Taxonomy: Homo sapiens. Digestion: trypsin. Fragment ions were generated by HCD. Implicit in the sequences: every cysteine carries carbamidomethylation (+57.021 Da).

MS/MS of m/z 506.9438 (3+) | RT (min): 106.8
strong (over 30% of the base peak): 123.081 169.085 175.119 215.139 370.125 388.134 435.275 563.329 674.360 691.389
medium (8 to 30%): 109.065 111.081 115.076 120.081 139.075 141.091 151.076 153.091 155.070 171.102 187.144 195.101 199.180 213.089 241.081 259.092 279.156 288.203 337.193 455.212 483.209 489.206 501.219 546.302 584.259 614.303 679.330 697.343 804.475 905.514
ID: EEEIITLQQFLR (99%)
Modifications: none; Molecular formula: C68H111N17O22; Error: +0.4 ppm; Explained intensity: 67%; Bonds covered: 10 of 11; Source protein: Zinc finger protein basonuclin-2 (BNC2, Q6ZN30); Protein positions: 239-250; Organism: Homo sapiens
Peak assignments: {"y1": 175.12, "y2": 288.20, "y3": 435.28, "y4": 563.33, "y5": 691.39, "y6": 804.48, "y7": 905.51, "b2": 259.09, "b3": 388.13, "b4": 501.22, "b5": 614.30, "y4-17": 546.30, "y5-17": 674.36, "b2-18": 241.08, "b3-18": 370.13, "b4-18": 483.21, "b6-18": 697.34, "internal-IT-28": 187.14, "internal-IT": 215.14, "imm. F": 120.08}